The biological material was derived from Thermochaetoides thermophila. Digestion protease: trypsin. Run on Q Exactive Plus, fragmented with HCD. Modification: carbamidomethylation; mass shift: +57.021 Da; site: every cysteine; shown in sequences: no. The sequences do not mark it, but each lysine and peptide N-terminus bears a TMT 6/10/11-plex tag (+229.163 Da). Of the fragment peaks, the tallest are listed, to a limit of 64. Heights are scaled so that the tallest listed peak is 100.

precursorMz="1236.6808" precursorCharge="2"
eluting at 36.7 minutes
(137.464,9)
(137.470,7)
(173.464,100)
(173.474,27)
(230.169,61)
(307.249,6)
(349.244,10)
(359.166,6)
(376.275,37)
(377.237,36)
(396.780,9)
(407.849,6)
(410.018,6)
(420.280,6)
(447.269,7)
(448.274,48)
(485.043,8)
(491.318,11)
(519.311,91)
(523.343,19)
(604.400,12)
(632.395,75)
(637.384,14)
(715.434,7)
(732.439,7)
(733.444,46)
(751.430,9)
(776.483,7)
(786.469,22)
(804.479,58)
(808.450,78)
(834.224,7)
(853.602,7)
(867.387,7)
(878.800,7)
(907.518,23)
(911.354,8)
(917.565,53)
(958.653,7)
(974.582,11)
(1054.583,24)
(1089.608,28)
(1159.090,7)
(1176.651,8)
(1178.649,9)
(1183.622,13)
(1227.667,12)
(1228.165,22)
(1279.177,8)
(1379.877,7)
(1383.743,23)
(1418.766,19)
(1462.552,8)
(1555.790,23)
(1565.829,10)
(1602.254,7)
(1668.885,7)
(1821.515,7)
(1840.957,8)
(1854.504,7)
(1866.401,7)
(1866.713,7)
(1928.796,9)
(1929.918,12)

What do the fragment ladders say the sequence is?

A precursor at m/z 1236.6808 with charge 2+ means a neutral mass of 2471.347 Da.

y series (read from the C-terminus; start 19.018, water plus a proton):
y1 376.275: +357.257 = K(+229.16)
y2 523.343: +147.068 = F
y3 637.384: +114.041 = N
y4 751.430: +114.046 = N
y5 808.450: +57.020 = G
y6 907.518: +99.068 = V
y7 1054.583: +147.065 = F
y8 1183.622: +129.039 = E
y10 1383.743: +200.121 = a gap that may be L/I + S, or T + V (this step gives no order)
y12 1555.790: +172.047 = a gap that may be D + G (this step gives no order)
y13 1668.885: +113.095 = L/I
y15 1840.957: +172.072 = a gap that may be A + T (this step gives no order)
From the last y ion to the intact peptide (MH+): 631.40 = residues left unassigned

From a start of one proton (1.007), the b ions read from the N-terminal end:
b1 377.237: +376.230 = F with the terminal +229.16
b2 448.274: +71.037 = A
b3 519.311: +71.037 = A
b4 632.395: +113.084 = L/I
b5 733.444: +101.049 = T
b6 804.479: +71.035 = A
b7 917.565: +113.086 = L/I
b8 974.582: +57.017 = G
b9 1089.608: +115.026 = D
b10 1176.651: +87.043 = S
b12 1418.766: +242.115 = a gap that may be E + L/I, or N + Q (this step gives no order)
b13 1565.829: +147.063 = F

Between the cleavages of b 1176.651 and y 1183.622, by the precursor mass: 113.09 = L/I

The peptide that matches is FAAITALGDSLEFVGNNFK, with a calculated mass of 2471.347 Da. Caveat: nothing in these steps tells L from I.

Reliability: very high, 99%
Labelled peaks:
whole tag 230.169
a1 349.244
y1 376.275
b1 377.237
a2 420.280
b2 448.274
a3 491.318
b3 519.311
y2 523.343
a4 604.400
b4 632.395
y3 637.384
b5-H2O 715.434
b5 733.444
y4 751.430
a6 776.483
b6-H2O 786.469
b6 804.479
y5 808.450
y6 907.518
b7 917.565
b8 974.582
y7 1054.583
b9 1089.608
b10 1176.651
y8 1183.622
precursor-H2O++ 1227.667
precursor-NH3++ 1228.165
y10 1383.743
b12 1418.766
y12 1555.790
b13 1565.829
y13 1668.885
y15 1840.957